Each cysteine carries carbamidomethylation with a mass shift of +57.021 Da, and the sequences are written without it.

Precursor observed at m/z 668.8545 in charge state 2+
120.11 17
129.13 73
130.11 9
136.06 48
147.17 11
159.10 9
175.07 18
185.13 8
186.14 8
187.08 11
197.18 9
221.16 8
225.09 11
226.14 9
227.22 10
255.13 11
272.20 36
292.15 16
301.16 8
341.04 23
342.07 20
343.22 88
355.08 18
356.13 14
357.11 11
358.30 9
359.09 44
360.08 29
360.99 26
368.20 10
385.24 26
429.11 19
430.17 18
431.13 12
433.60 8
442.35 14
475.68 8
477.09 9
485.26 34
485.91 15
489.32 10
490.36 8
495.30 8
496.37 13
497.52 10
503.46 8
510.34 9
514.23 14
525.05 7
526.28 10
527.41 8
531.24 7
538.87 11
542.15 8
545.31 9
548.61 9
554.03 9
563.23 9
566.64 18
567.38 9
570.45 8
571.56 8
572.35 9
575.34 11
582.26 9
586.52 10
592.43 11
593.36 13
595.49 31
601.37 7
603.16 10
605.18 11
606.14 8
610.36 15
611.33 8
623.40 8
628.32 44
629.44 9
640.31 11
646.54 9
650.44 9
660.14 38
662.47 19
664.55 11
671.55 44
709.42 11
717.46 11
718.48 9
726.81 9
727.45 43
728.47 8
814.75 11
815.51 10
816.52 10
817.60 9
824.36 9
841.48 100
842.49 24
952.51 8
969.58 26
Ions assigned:
175.07 → y(1)
272.20 → y(2)
385.24 → y(3)
514.23 → y(4)
628.32 → y(5)
727.45 → y(6)
841.48 → y(7)
969.58 → y(8)
485.26 → y(8)^2+
595.49 → y(10)^2+
368.20 → b(3)
496.37 → b(4)
610.36 → b(5)
709.42 → b(6)
952.51 → b(8)
255.13 → y(2)-17
187.08 → b(2)-18
660.14 → precursor-18^2+
136.06 → imm. Y
629.44 → y(5) 13C
728.47 → y(6) 13C
842.49 → y(7) 13C
Ranked matches:
#1 FGYKNVNEIPR - 99%
Modified residues: none | Elemental formula: C61H93N17O17 | Share of listed intensity explained: 35% | Cleavages seen: 9 of 10 | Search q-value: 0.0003 | Protein match: Large ribosomal subunit protein uL5 (rplE, A0A147HZW6) | Measured neutral mass: 1335.694 Da

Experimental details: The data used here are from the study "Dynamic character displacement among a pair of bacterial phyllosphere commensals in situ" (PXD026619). The study covers Rhizobium sp. Leaf68 and Sphingomonas sp. Leaf257. Peptides were generated by digestion with trypsin. The measurements used Orbitrap Fusion as the mass spectrometer and HCD for fragmentation. Fragment m/z values are accurate only to about 0.5.